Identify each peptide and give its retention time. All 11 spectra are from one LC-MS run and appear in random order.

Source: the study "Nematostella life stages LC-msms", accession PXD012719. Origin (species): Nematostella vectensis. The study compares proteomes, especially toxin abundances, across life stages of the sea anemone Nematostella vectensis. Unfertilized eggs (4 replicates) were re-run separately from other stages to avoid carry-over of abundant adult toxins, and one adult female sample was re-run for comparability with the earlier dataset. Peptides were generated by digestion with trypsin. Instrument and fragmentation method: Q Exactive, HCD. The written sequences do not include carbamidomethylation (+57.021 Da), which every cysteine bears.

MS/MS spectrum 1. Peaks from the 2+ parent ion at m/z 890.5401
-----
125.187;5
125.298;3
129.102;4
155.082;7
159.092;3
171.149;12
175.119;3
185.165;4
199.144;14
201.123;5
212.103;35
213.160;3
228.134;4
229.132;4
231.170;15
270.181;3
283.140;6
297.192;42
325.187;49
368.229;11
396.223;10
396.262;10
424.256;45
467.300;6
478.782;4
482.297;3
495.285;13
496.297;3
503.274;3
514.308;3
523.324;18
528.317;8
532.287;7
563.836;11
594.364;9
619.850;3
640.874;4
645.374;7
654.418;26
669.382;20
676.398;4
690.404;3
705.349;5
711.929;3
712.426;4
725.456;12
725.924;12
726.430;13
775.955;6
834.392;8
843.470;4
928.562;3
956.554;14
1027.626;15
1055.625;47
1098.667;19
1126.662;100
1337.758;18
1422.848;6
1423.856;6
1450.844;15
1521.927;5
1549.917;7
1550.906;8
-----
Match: FLDRLPTLVAPGGIVVL
Estimated probability: 99%
Interpreted peaks:
-----
125.187;5 unassigned
125.298;3 unassigned
129.102;4 unassigned
155.082;7 internal PG
159.092;3 unassigned
171.149;12 internal VV-CO
175.119;3 unassigned
185.165;4 unassigned
199.144;14 internal VV
201.123;5 unassigned
212.103;35 internal PGG
213.160;3 y2-H2O
228.134;4 internal GGI
229.132;4 unassigned
231.170;15 y2
270.181;3 internal GIV
283.140;6 internal APGG
297.192;42 unassigned
325.187;49 internal VAPG
368.229;11 unassigned
396.223;10 unassigned
396.262;10 unassigned
424.256;45 internal PGGIV
467.300;6 unassigned
478.782;4 b8++
482.297;3 internal PTLVA
495.285;13 unassigned
496.297;3 unassigned
503.274;3 unassigned
514.308;3 unassigned
523.324;18 internal PGGIVV
528.317;8 b9++
532.287;7 b4
563.836;11 b10++
594.364;9 unassigned
619.850;3 unassigned
640.874;4 b12++
645.374;7 b5
654.418;26 y7
669.382;20 b13++
676.398;4 unassigned
690.404;3 unassigned
705.349;5 unassigned
711.929;3 unassigned
712.426;4 unassigned
725.456;12 y8
725.924;12 b14++
726.430;13 b14++ isotope
775.955;6 unassigned
834.392;8 unassigned
843.470;4 b7
928.562;3 a8
956.554;14 b8
1027.626;15 a9
1055.625;47 b9
1098.667;19 a10
1126.662;100 b10
1337.758;18 b13
1422.848;6 a14
1423.856;6 a14 isotope
1450.844;15 b14
1521.927;5 unassigned
1549.917;7 b15
1550.906;8 unassigned
-----
tR = 142.1 min

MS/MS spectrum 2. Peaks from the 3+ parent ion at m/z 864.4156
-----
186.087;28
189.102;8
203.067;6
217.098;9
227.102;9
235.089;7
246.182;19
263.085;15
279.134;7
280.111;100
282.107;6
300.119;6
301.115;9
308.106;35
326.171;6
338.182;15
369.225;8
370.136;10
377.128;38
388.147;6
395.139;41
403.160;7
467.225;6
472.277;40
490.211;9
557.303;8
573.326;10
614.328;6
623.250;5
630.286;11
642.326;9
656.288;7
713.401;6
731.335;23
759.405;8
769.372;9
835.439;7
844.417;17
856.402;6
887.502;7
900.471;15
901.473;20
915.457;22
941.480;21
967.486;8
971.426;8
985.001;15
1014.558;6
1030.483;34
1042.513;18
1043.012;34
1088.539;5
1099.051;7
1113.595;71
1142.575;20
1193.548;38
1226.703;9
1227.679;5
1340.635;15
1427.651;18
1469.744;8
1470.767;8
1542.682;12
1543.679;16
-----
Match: CFSIDSPDSLENIPEKWTPEVK
Estimated probability: 99%
Interpreted peaks:
-----
186.087;28 unassigned
189.102;8 unassigned
203.067;6 internal DS
217.098;9 unassigned
227.102;9 internal PE
235.089;7 unassigned
246.182;19 y2
263.085;15 unassigned
279.134;7 unassigned
280.111;100 a2
282.107;6 internal DSP-H2O
300.119;6 internal DSP
301.115;9 unassigned
308.106;35 b2
326.171;6 internal PEV
338.182;15 unassigned
369.225;8 unassigned
370.136;10 unassigned
377.128;38 b3-H2O
388.147;6 unassigned
395.139;41 b3
403.160;7 unassigned
467.225;6 unassigned
472.277;40 y4
490.211;9 b4-H2O
557.303;8 y9++
573.326;10 y5
614.328;6 unassigned
623.250;5 b5
630.286;11 unassigned
642.326;9 internal PEKWT
656.288;7 internal PDSLEN
713.401;6 unassigned
731.335;23 unassigned
759.405;8 y6
769.372;9 unassigned
835.439;7 y14++
844.417;17 unassigned
856.402;6 unassigned
887.502;7 y7
900.471;15 unassigned
901.473;20 unassigned
915.457;22 unassigned
941.480;21 y16++
967.486;8 unassigned
971.426;8 unassigned
985.001;15 y17++
1014.558;6 unassigned
1030.483;34 unassigned
1042.513;18 y18++
1043.012;34 y18++ isotope
1088.539;5 unassigned
1099.051;7 y19++
1113.595;71 y9
1142.575;20 y20++
1193.548;38 unassigned
1226.703;9 unassigned
1227.679;5 unassigned
1340.635;15 unassigned
1427.651;18 unassigned
1469.744;8 unassigned
1470.767;8 unassigned
1542.682;12 unassigned
1543.679;16 unassigned
-----
tR = 108.1 min

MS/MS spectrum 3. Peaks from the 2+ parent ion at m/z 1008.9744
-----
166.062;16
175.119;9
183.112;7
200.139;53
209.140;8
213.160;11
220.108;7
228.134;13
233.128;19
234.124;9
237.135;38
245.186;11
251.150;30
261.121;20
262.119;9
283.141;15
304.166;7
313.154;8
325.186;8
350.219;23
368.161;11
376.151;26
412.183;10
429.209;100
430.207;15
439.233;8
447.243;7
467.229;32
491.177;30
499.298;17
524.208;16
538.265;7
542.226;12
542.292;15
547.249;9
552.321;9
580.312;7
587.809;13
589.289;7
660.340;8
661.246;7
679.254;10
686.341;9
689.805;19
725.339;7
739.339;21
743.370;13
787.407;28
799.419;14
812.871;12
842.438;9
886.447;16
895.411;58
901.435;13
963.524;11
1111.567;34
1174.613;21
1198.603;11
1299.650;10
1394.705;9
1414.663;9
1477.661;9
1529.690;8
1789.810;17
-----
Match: NLPYDDTSPISQHHVFF
Estimated probability: 99%
Interpreted peaks:
-----
166.062;16 unassigned
175.119;9 unassigned
183.112;7 unassigned
200.139;53 a2
209.140;8 unassigned
213.160;11 unassigned
220.108;7 unassigned
228.134;13 b2
233.128;19 unassigned
234.124;9 unassigned
237.135;38 unassigned
245.186;11 unassigned
251.150;30 unassigned
261.121;20 unassigned
262.119;9 unassigned
283.141;15 unassigned
304.166;7 unassigned
313.154;8 y2
325.186;8 b3
350.219;23 unassigned
368.161;11 unassigned
376.151;26 internal PYD
412.183;10 unassigned
429.209;100 unassigned
430.207;15 unassigned
439.233;8 unassigned
447.243;7 unassigned
467.229;32 unassigned
491.177;30 internal PYDD
499.298;17 unassigned
524.208;16 unassigned
538.265;7 unassigned
542.226;12 unassigned
542.292;15 unassigned
547.249;9 unassigned
552.321;9 unassigned
580.312;7 unassigned
587.809;13 unassigned
589.289;7 unassigned
660.340;8 unassigned
661.246;7 unassigned
679.254;10 internal PYDDTS
686.341;9 y5
689.805;19 unassigned
725.339;7 unassigned
739.339;21 unassigned
743.370;13 unassigned
787.407;28 unassigned
799.419;14 unassigned
812.871;12 unassigned
842.438;9 unassigned
886.447;16 unassigned
895.411;58 y15++
901.435;13 y7
963.524;11 unassigned
1111.567;34 y9
1174.613;21 unassigned
1198.603;11 y10
1299.650;10 y11
1394.705;9 unassigned
1414.663;9 y12
1477.661;9 unassigned
1529.690;8 y13
1789.810;17 y15
-----
tR = 97.7 min

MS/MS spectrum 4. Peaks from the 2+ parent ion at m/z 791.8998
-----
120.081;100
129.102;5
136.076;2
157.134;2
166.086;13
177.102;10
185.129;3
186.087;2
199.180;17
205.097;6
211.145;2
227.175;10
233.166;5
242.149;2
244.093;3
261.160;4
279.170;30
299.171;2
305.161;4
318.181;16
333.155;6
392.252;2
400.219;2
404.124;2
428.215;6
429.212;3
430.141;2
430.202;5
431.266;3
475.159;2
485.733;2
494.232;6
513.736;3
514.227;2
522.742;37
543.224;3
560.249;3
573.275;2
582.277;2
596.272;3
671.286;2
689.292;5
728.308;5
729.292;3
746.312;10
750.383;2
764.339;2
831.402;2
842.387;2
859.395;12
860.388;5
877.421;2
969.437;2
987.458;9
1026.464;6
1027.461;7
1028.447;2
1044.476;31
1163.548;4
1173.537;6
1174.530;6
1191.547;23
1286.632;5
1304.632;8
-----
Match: LADQCTGLQGFLIF
Estimated probability: 99%
Interpreted peaks:
-----
120.081;100 imm(F)
129.102;5 unassigned
136.076;2 unassigned
157.134;2 a2
166.086;13 y1
177.102;10 internal GF-CO
185.129;3 b2
186.087;2 internal QG
199.180;17 internal LI-CO
205.097;6 internal GF
211.145;2 unassigned
227.175;10 internal LI
233.166;5 unassigned
242.149;2 internal LQ
244.093;3 internal DQ
261.160;4 y2-H2O
279.170;30 y2
299.171;2 internal GLQ
305.161;4 unassigned
318.181;16 internal GFL
333.155;6 internal QGF
392.252;2 y3
400.219;2 a4
404.124;2 internal DQC
428.215;6 b4
429.212;3 unassigned
430.141;2 unassigned
430.202;5 unassigned
431.266;3 internal GFLI
475.159;2 internal ADQC
485.733;2 unassigned
494.232;6 unassigned
513.736;3 unassigned
514.227;2 unassigned
522.742;37 unassigned
543.224;3 unassigned
560.249;3 unassigned
573.275;2 unassigned
582.277;2 unassigned
596.272;3 unassigned
671.286;2 b6-H2O
689.292;5 b6
728.308;5 b7-H2O
729.292;3 b7-NH3
746.312;10 b7
750.383;2 unassigned
764.339;2 unassigned
831.402;2 a8
842.387;2 unassigned
859.395;12 b8
860.388;5 unassigned
877.421;2 unassigned
969.437;2 b9-H2O
987.458;9 b9
1026.464;6 b10-H2O
1027.461;7 b10-NH3
1028.447;2 unassigned
1044.476;31 b10
1163.548;4 a11
1173.537;6 b11-H2O
1174.530;6 b11-NH3
1191.547;23 b11
1286.632;5 b12-H2O
1304.632;8 b12
-----
tR = 154.6 min

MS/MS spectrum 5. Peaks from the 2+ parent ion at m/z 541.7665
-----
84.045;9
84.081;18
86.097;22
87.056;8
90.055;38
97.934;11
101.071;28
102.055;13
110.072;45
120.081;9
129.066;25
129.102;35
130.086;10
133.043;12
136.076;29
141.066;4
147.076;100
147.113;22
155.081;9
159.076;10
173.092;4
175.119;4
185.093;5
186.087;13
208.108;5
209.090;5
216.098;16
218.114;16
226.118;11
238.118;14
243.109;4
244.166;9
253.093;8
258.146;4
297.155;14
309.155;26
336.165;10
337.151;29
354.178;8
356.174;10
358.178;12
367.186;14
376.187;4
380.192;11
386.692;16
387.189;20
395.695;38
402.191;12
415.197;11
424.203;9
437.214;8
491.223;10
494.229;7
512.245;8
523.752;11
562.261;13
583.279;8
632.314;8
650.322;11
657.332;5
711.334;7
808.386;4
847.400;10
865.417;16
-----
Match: QPGAPGAATGGAGA
Estimated probability: 99%
Interpreted peaks:
-----
84.045;9 imm(Q-NH3)
84.081;18 unassigned
86.097;22 unassigned
87.056;8 unassigned
90.055;38 y1
97.934;11 unassigned
101.071;28 a1
102.055;13 unassigned
110.072;45 unassigned
120.081;9 unassigned
129.066;25 y2-H2O
129.102;35 unassigned
130.086;10 unassigned
133.043;12 unassigned
136.076;29 unassigned
141.066;4 unassigned
147.076;100 y2
147.113;22 unassigned
155.081;9 unassigned
159.076;10 unassigned
173.092;4 unassigned
175.119;4 unassigned
185.093;5 unassigned
186.087;13 internal GGA
208.108;5 b2-H2O
209.090;5 b2-NH3
216.098;16 internal TGG
218.114;16 y3
226.118;11 b2
238.118;14 unassigned
243.109;4 internal GGAG
244.166;9 unassigned
253.093;8 unassigned
258.146;4 unassigned
297.155;14 internal APGA
309.155;26 unassigned
336.165;10 b4-H2O
337.151;29 b4-NH3
354.178;8 b4
356.174;10 unassigned
358.178;12 unassigned
367.186;14 unassigned
376.187;4 unassigned
380.192;11 internal PGAPG
386.692;16 unassigned
387.189;20 unassigned
395.695;38 unassigned
402.191;12 unassigned
415.197;11 y6-H2O
424.203;9 unassigned
437.214;8 unassigned
491.223;10 b6-NH3
494.229;7 unassigned
512.245;8 unassigned
523.752;11 unassigned
562.261;13 b7-NH3
583.279;8 unassigned
632.314;8 b8-H2O
650.322;11 b8
657.332;5 unassigned
711.334;7 unassigned
808.386;4 unassigned
847.400;10 b11-H2O
865.417;16 b11
-----
tR = 49.5 min

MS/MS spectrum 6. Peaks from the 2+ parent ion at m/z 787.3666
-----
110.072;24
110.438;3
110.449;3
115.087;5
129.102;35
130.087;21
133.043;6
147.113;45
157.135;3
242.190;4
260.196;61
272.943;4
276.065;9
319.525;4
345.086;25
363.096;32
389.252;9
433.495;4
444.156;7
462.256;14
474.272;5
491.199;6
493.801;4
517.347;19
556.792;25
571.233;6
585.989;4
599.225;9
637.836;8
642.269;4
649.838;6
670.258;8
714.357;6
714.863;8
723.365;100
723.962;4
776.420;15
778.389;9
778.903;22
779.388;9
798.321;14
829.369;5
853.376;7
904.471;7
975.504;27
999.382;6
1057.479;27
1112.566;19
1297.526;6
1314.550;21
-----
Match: CDSVHAQSNLSDIK
Estimated probability: 99%
Interpreted peaks:
-----
110.072;24 imm(H)
110.438;3 unassigned
110.449;3 unassigned
115.087;5 unassigned
129.102;35 y1-H2O
130.087;21 y1-NH3
133.043;6 a1
147.113;45 y1
157.135;3 unassigned
242.190;4 unassigned
260.196;61 y2
272.943;4 unassigned
276.065;9 b2
319.525;4 unassigned
345.086;25 b3-H2O
363.096;32 b3
389.252;9 unassigned
433.495;4 unassigned
444.156;7 b4-H2O
462.256;14 y4
474.272;5 unassigned
491.199;6 b9-H2O++
493.801;4 unassigned
517.347;19 unassigned
556.792;25 y10++
571.233;6 a5
585.989;4 unassigned
599.225;9 b5
637.836;8 unassigned
642.269;4 a6
649.838;6 y12++
670.258;8 b6
714.357;6 unassigned
714.863;8 unassigned
723.365;100 unassigned
723.962;4 unassigned
776.420;15 y7
778.389;9 unassigned
778.903;22 unassigned
779.388;9 unassigned
798.321;14 b7
829.369;5 unassigned
853.376;7 unassigned
904.471;7 y8
975.504;27 y9
999.382;6 b9
1057.479;27 unassigned
1112.566;19 y10
1297.526;6 b12-NH3
1314.550;21 b12
-----
tR = 50.6 min

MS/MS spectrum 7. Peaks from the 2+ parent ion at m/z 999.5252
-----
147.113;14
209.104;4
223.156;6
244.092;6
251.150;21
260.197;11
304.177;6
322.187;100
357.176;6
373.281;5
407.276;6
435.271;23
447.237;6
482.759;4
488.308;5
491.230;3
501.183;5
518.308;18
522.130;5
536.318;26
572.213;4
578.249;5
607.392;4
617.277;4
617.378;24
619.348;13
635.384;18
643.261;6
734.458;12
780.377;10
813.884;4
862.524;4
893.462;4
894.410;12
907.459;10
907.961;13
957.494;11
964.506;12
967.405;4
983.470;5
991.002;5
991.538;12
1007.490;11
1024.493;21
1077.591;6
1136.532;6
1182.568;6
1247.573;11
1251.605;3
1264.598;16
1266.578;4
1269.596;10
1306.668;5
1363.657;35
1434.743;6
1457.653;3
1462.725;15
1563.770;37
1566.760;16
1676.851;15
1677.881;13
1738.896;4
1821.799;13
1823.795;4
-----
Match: LAHLTVVQELCDMDLLK
Estimated probability: 99%
Interpreted peaks:
-----
147.113;14 y1
209.104;4 internal AH
223.156;6 internal HL-CO
244.092;6 unassigned
251.150;21 internal HL
260.197;11 y2
304.177;6 b3-H2O
322.187;100 b3
357.176;6 internal VQE
373.281;5 y3
407.276;6 a4
435.271;23 b4
447.237;6 unassigned
482.759;4 unassigned
488.308;5 y4
491.230;3 unassigned
501.183;5 unassigned
518.308;18 b5-H2O
522.130;5 internal CDMD
536.318;26 b5
572.213;4 unassigned
578.249;5 unassigned
607.392;4 a6
617.277;4 unassigned
617.378;24 b6-H2O
619.348;13 y5
635.384;18 b6
643.261;6 unassigned
734.458;12 b7
780.377;10 unassigned
813.884;4 unassigned
862.524;4 unassigned
893.462;4 unassigned
894.410;12 y7
907.459;10 y15++
907.961;13 y15++ isotope
957.494;11 unassigned
964.506;12 unassigned
967.405;4 unassigned
983.470;5 unassigned
991.002;5 parent-NH3++
991.538;12 unassigned
1007.490;11 y8
1024.493;21 unassigned
1077.591;6 unassigned
1136.532;6 y9
1182.568;6 unassigned
1247.573;11 y10-NH3
1251.605;3 unassigned
1264.598;16 y10
1266.578;4 unassigned
1269.596;10 unassigned
1306.668;5 unassigned
1363.657;35 y11
1434.743;6 unassigned
1457.653;3 unassigned
1462.725;15 y12
1563.770;37 y13
1566.760;16 unassigned
1676.851;15 y14
1677.881;13 unassigned
1738.896;4 unassigned
1821.799;13 unassigned
1823.795;4 unassigned
-----
tR = 116.4 min

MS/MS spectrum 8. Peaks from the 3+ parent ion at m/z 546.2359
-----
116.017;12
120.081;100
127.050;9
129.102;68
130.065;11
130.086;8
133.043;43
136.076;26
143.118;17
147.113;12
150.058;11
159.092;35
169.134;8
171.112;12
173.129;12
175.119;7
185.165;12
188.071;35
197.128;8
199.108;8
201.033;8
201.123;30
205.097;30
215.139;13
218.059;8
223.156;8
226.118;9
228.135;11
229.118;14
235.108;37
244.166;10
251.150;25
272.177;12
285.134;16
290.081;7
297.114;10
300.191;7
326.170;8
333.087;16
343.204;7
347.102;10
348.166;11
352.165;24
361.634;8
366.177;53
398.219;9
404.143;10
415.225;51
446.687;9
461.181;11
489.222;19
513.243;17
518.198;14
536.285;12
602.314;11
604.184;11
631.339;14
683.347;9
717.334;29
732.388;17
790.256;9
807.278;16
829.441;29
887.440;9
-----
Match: CGDKCEGLDLHFW
Estimated probability: 99%
Interpreted peaks:
-----
116.017;12 unassigned
120.081;100 imm(F)
127.050;9 unassigned
129.102;68 unassigned
130.065;11 unassigned
130.086;8 unassigned
133.043;43 a1
136.076;26 unassigned
143.118;17 unassigned
147.113;12 unassigned
150.058;11 unassigned
159.092;35 imm(W)
169.134;8 unassigned
171.112;12 unassigned
173.129;12 unassigned
175.119;7 unassigned
185.165;12 unassigned
188.071;35 unassigned
197.128;8 unassigned
199.108;8 unassigned
201.033;8 unassigned
201.123;30 unassigned
205.097;30 y1
215.139;13 unassigned
218.059;8 b2
223.156;8 unassigned
226.118;9 unassigned
228.135;11 unassigned
229.118;14 unassigned
235.108;37 unassigned
244.166;10 unassigned
251.150;25 unassigned
272.177;12 unassigned
285.134;16 unassigned
290.081;7 unassigned
297.114;10 unassigned
300.191;7 unassigned
326.170;8 unassigned
333.087;16 b3
343.204;7 unassigned
347.102;10 internal CEG
348.166;11 unassigned
352.165;24 y2
361.634;8 unassigned
366.177;53 internal DLH
398.219;9 internal LHF
404.143;10 b7++
415.225;51 unassigned
446.687;9 unassigned
461.181;11 b4
489.222;19 y3
513.243;17 internal DLHF
518.198;14 b9++
536.285;12 unassigned
602.314;11 y4
604.184;11 b5-NH3
631.339;14 unassigned
683.347;9 unassigned
717.334;29 y5
732.388;17 unassigned
790.256;9 b7-NH3
807.278;16 b7
829.441;29 unassigned
887.440;9 y7
-----
tR = 99.1 min

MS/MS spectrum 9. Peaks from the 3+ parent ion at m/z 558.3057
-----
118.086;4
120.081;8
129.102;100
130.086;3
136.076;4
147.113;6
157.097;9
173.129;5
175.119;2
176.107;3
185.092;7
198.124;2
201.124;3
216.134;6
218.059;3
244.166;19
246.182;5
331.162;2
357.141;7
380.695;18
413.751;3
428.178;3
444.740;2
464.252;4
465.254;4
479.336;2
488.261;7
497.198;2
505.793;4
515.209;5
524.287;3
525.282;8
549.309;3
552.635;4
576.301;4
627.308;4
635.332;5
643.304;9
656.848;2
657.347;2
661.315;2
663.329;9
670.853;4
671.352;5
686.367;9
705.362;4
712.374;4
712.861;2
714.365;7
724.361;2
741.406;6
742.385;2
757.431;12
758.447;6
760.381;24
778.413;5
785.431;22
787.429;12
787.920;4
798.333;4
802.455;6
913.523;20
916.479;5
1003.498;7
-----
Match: SPFRPTVKPSGDASKV
Estimated probability: 99%
Interpreted peaks:
-----
118.086;4 y1
120.081;8 imm(F)
129.102;100 unassigned
130.086;3 unassigned
136.076;4 unassigned
147.113;6 unassigned
157.097;9 a2
173.129;5 unassigned
175.119;2 unassigned
176.107;3 unassigned
185.092;7 b2
198.124;2 unassigned
201.124;3 unassigned
216.134;6 unassigned
218.059;3 unassigned
244.166;19 unassigned
246.182;5 y2
331.162;2 unassigned
357.141;7 internal PSGD
380.695;18 y8++
413.751;3 unassigned
428.178;3 internal PSGDA
444.740;2 y9++
464.252;4 unassigned
465.254;4 unassigned
479.336;2 unassigned
488.261;7 b4
497.198;2 unassigned
505.793;4 b9++
515.209;5 internal PSGDAS
524.287;3 unassigned
525.282;8 unassigned
549.309;3 b10++
552.635;4 parent-NH3+++
576.301;4 y6
627.308;4 unassigned
635.332;5 b12++
643.304;9 unassigned
656.848;2 unassigned
657.347;2 unassigned
661.315;2 unassigned
663.329;9 y7
670.853;4 b13++
671.352;5 b13++ isotope
686.367;9 b6
705.362;4 b14-H2O++
712.374;4 unassigned
712.861;2 unassigned
714.365;7 b14++
724.361;2 unassigned
741.406;6 unassigned
742.385;2 unassigned
757.431;12 a7
758.447;6 unassigned
760.381;24 y8
778.413;5 b15++
785.431;22 b7
787.429;12 unassigned
787.920;4 unassigned
798.333;4 unassigned
802.455;6 unassigned
913.523;20 b8
916.479;5 unassigned
1003.498;7 unassigned
-----
tR = 49.6 min

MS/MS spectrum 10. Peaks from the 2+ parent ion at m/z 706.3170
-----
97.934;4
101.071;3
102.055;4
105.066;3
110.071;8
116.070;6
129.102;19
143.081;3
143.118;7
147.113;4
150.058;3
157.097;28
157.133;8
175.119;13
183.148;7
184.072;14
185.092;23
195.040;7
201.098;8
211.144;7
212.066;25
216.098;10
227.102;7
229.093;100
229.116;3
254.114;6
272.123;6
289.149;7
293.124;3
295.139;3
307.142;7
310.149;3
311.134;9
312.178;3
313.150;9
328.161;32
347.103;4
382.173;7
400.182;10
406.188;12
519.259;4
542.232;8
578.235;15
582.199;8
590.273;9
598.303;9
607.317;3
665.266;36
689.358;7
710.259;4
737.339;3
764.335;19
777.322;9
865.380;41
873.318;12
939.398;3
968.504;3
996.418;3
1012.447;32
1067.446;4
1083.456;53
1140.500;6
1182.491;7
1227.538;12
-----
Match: SPSQFTVSGDCAR
Estimated probability: 99%
Interpreted peaks:
-----
97.934;4 unassigned
101.071;3 imm(Q)
102.055;4 unassigned
105.066;3 unassigned
110.071;8 unassigned
116.070;6 unassigned
129.102;19 unassigned
143.081;3 unassigned
143.118;7 unassigned
147.113;4 unassigned
150.058;3 unassigned
157.097;28 a2
157.133;8 unassigned
175.119;13 y1
183.148;7 unassigned
184.072;14 unassigned
185.092;23 b2
195.040;7 unassigned
201.098;8 unassigned
211.144;7 unassigned
212.066;25 unassigned
216.098;10 unassigned
227.102;7 unassigned
229.093;100 unassigned
229.116;3 unassigned
254.114;6 b3-H2O
272.123;6 b3
289.149;7 unassigned
293.124;3 unassigned
295.139;3 internal PSQ-H2O
307.142;7 unassigned
310.149;3 unassigned
311.134;9 unassigned
312.178;3 unassigned
313.150;9 internal PSQ
328.161;32 unassigned
347.103;4 internal DCA
382.173;7 b4-H2O
400.182;10 b4
406.188;12 y3
519.259;4 unassigned
542.232;8 unassigned
578.235;15 y5
582.199;8 unassigned
590.273;9 unassigned
598.303;9 unassigned
607.317;3 unassigned
665.266;36 y6
689.358;7 unassigned
710.259;4 unassigned
737.339;3 unassigned
764.335;19 y7
777.322;9 unassigned
865.380;41 y8
873.318;12 unassigned
939.398;3 unassigned
968.504;3 unassigned
996.418;3 unassigned
1012.447;32 y9
1067.446;4 unassigned
1083.456;53 unassigned
1140.500;6 y10
1182.491;7 unassigned
1227.538;12 y11
-----
tR = 53.8 min

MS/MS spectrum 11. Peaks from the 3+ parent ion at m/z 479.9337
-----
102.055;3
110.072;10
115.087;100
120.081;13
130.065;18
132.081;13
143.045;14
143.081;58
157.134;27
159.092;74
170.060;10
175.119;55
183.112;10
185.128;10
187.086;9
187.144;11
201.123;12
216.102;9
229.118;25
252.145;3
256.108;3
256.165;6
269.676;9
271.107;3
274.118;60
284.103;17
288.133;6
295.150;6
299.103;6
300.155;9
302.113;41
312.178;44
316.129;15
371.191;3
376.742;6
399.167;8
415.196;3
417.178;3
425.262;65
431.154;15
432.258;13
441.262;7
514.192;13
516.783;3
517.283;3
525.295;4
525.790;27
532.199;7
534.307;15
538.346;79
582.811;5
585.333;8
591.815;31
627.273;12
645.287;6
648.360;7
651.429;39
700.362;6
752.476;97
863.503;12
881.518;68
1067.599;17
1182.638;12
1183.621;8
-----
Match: AAIDWETILLHR
Estimated probability: 99%
Interpreted peaks:
-----
102.055;3 imm(E)
110.072;10 imm(H)
115.087;100 a2
120.081;13 unassigned
130.065;18 unassigned
132.081;13 unassigned
143.045;14 unassigned
143.081;58 b2
157.134;27 internal AI-CO
159.092;74 imm(W)
170.060;10 unassigned
175.119;55 y1
183.112;10 unassigned
185.128;10 internal AI
187.086;9 unassigned
187.144;11 unassigned
201.123;12 internal ID-CO
216.102;9 unassigned
229.118;25 internal ID
252.145;3 unassigned
256.108;3 unassigned
256.165;6 b3
269.676;9 y4++
271.107;3 unassigned
274.118;60 internal DW-CO
284.103;17 unassigned
288.133;6 internal WE-CO
295.150;6 y2-NH3
299.103;6 unassigned
300.155;9 internal AID
302.113;41 internal DW
312.178;44 y2
316.129;15 internal WE
371.191;3 b4
376.742;6 y6++
399.167;8 internal WET-H2O
415.196;3 internal IDW
417.178;3 internal WET
425.262;65 y3
431.154;15 internal DWE
432.258;13 y7-H2O++
441.262;7 y7++
514.192;13 unassigned
516.783;3 unassigned
517.283;3 unassigned
525.295;4 y8-H2O++
525.790;27 y8-NH3++
532.199;7 internal DWET
534.307;15 y8++
538.346;79 y4
582.811;5 y9-H2O++
585.333;8 unassigned
591.815;31 y9++
627.273;12 unassigned
645.287;6 unassigned
648.360;7 y10++
651.429;39 y5
700.362;6 unassigned
752.476;97 y6
863.503;12 y7-H2O
881.518;68 y7
1067.599;17 y8
1182.638;12 y9
1183.621;8 unassigned
-----
tR = 111.4 min